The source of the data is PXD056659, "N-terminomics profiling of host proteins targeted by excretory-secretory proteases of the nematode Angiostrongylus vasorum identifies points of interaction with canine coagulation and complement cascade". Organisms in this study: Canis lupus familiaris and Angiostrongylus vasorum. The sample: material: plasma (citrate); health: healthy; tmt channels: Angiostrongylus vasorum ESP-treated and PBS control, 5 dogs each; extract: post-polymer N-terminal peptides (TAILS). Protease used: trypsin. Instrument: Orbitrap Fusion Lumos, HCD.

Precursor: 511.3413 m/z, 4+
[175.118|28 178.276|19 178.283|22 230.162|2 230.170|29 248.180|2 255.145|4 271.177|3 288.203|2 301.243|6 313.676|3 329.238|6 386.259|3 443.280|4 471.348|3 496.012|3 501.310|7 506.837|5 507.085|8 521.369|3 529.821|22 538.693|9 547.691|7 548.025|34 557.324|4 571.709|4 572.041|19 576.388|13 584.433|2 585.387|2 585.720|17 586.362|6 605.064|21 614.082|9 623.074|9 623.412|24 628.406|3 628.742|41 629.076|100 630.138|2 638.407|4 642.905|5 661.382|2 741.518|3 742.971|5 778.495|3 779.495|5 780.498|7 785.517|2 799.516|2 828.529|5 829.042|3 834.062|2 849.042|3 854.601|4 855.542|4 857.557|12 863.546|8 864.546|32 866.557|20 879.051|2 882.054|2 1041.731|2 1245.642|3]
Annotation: y1 = 175.12; whole tag = 230.17; y2-NH3 = 271.18; y2 = 288.20; a1 = 301.24; b1 = 329.24; b2 = 386.26; b3 = 443.28; y9³⁺ = 496.01; b6²⁺ = 501.31; parent-H2O⁴⁺ = 506.84; parent-NH3⁴⁺ = 507.09; y7²⁺ = 521.37; b7²⁺ = 529.82; b10³⁺ = 548.03; b4 = 557.32; y12³⁺ = 572.04; ILK(+229.16) internal = 584.43; b11³⁺ = 585.72; b8²⁺ = 586.36; b12³⁺ = 623.41; b9²⁺ = 642.91; y4-NH3 = 741.52; y11²⁺ = 829.04; y12-NH3²⁺ = 849.04; y5-NH3 = 854.60; y12²⁺ = 857.56; y7 = 1041.73
Sequence: (+229.16)-VGGNSK(+229.16)GILK(+229.16)ILR - 99%
Modifications: a TMT 6/10/11-plex tag on the N-terminus, a TMT 6/10/11-plex tag on K6 and a TMT 6/10/11-plex tag on K10
Molecular formula: C84[13C]12H171N22[15N]3O22
Theoretical neutral mass: 2041.3344 Da
Precursor neutral mass: 2041.336 Da